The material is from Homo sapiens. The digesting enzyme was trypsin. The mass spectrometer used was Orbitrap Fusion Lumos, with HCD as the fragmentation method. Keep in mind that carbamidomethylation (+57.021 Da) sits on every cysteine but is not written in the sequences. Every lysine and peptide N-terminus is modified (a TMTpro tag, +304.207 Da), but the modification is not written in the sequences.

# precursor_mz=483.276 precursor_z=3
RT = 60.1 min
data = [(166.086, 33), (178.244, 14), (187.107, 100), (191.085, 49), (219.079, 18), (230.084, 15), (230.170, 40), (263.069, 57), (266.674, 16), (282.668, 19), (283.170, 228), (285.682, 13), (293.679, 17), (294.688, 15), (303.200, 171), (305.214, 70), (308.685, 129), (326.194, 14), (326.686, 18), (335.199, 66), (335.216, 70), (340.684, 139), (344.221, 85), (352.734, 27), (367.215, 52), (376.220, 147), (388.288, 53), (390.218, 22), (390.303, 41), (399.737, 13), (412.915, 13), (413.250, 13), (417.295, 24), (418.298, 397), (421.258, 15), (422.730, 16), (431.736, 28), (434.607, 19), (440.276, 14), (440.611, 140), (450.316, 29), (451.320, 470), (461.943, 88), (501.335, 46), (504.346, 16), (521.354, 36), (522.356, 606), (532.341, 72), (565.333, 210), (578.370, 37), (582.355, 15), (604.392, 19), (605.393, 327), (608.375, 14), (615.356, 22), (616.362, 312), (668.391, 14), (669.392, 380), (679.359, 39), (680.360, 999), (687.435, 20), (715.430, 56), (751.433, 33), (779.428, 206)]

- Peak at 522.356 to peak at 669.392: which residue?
  Delta = 147.036; match: methionine (M) with oxidation (residue mass 147.035).

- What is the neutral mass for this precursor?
  Neutral mass = 3 × (m/z − 1.00728) = 1446.806 Da.

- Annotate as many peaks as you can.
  {"y1 +K": 451.32, "y2 +A": 522.36, "y3 +M[Oxidation]": 669.39, "y3++": 335.20, "b1 +L": 418.30, "b2 +M[Oxidation]": 565.33, "b3 +D": 680.36, "b4 +V": 779.43, "y2-H2O": 504.35, "y3-CH4SO": 605.39, "y3-CH4SO++": 303.20, "y3-NH3++": 326.69, "y4-NH3": 751.43, "y4-NH3++": 376.22, "b2-CH4SO": 501.34, "b3-CH4SO": 616.36, "b4-CH4SO": 715.43, "a1": 390.30, "precursor-CH4SO+++": 461.94, "int M[Oxidation]A-CO": 191.09, "int M[Oxidation]A": 219.08, "int M[Oxidation]D": 263.07, "whole tag": 305.21}

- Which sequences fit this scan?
  LM[Oxidation]DVM[Oxidation]AK, 0.99

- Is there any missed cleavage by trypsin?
  No missed cleavages.

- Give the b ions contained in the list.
  b1, b2, b3 and b4.

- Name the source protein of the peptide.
  Splicing factor 3A subunit 3 (SF3A3, Q12874), residues 18 to 24.